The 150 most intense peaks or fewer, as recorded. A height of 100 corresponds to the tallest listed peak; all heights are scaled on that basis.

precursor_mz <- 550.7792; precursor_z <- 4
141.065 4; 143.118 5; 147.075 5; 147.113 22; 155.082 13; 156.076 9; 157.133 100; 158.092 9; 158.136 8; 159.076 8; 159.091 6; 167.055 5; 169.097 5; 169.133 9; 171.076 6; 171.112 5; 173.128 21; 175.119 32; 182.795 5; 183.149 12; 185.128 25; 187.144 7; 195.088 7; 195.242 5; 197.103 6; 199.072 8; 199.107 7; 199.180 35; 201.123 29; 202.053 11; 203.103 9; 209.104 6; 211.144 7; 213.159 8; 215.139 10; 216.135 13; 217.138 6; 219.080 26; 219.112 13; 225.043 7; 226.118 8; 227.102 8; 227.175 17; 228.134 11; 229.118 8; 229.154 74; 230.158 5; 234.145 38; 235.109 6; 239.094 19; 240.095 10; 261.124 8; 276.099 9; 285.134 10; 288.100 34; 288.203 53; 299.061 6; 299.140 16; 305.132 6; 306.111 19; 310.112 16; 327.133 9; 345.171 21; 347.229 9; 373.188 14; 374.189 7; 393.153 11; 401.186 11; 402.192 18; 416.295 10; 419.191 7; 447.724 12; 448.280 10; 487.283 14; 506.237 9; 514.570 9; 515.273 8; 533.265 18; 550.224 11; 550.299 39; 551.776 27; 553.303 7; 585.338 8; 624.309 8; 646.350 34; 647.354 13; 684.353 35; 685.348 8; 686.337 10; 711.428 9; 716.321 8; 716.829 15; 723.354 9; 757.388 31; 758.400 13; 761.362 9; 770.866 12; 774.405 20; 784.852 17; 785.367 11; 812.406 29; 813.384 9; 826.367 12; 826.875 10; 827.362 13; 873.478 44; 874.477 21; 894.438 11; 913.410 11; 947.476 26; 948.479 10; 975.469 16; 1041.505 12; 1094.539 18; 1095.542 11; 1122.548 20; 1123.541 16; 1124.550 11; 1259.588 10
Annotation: 147.113 y(1) +K, 234.145 y(2) +S, 347.229 y(3) +L, 448.280 y(4) +T, 585.338 y(5) +H, 757.388 y(7) +GD, 894.438 y(8) +H, 447.724 y(8)++, 1041.505 y(9) +F, 402.192 y(10)+++ +Y, 185.128 b(2) +AI, 373.188 b(4) +MG, 685.348 b(18)+++, 216.135 y(2)-H2O, 975.469 b(17)-NH3++, 157.133 a(2), 310.112 internal HGD, 345.171 internal MGR, 158.136 a(2) isotope, 374.189 b(4) isotope
Sequences that fit:
* AIMGRPLEQYFHGDHTLSK - 0.99
Modifications: none
Chemical formula: C98H150N28O28S
Calculated mass: 2199.0895 Da
Share of listed intensity explained: 22%
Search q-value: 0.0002
Protein: Chitin synthase (MMYC01_202955, A0A175WFC6)
Position in protein: 449-467
Taxon: Madurella mycetomatis
Probable co-eluting peptide: LIVQLTQER, charge 2, m/z 550.33; its peaks: 175.119 y(1), 227.175 b(2), 533.265 y(4), 646.350 y(5), 774.405 y(6), 873.478 y(7)

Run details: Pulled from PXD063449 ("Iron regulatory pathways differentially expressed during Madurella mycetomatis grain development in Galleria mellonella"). Derived from Madurella mycetomatis. Conditions of this sample: strain: MM55; material: mycelia; treatment: iron limitation; time: 7 days; medium: iron-deplete yeast nitrogen base with glucose and glutamine, pH 6.5; extract: SDS lysate, FASP tryptic digest. The digesting enzyme was trypsin. How were the spectra acquired? On Q Exactive, using HCD.